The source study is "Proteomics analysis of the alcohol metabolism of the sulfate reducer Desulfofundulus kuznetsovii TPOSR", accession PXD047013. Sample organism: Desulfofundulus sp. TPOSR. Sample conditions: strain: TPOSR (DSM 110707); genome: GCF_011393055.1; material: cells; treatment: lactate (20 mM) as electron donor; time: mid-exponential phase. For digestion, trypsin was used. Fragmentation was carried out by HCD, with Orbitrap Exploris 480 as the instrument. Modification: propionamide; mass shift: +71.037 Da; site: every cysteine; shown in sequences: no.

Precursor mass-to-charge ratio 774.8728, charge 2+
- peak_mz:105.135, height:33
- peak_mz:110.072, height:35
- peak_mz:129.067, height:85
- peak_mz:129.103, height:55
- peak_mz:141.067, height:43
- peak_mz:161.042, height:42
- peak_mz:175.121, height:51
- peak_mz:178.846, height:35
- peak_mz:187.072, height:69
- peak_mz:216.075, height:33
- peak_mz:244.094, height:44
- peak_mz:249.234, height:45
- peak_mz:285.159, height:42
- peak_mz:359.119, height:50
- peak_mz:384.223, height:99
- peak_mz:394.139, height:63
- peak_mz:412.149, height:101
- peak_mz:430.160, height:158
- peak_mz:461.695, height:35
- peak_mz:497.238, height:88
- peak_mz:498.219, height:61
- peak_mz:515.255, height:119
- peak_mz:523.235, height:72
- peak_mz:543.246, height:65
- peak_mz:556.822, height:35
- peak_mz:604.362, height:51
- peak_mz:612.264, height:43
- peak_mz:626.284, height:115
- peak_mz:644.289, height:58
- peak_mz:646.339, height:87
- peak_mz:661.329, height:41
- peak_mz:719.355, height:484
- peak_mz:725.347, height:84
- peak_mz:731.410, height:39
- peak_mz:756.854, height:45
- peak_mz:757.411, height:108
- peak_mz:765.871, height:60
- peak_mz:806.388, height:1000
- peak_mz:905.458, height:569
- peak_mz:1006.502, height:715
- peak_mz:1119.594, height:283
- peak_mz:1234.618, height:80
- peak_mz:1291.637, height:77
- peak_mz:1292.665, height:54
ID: AGEGDLTVSPVCSSR, 99%
Modifications: only the fixed ones | Elemental formula: C62H105N19O25S | Error: +3.9 ppm | Share of listed intensity explained: 76%
Matched peaks:
129.067: b_2
175.121: y_1
187.072: internal-GE
244.094: internal-GEG
359.119: internal-GEGD
412.149: b_5-H2O
430.160: b_5
523.235: y_4
543.246: b_6
626.284: b_7-H2O
644.289: b_7
719.355: y_6
725.347: b_8-H2O
765.871: precursor-H2O^2+
806.388: y_7
905.458: y_8
1006.502: y_9
1119.594: y_10
1234.618: y_11
1291.637: y_12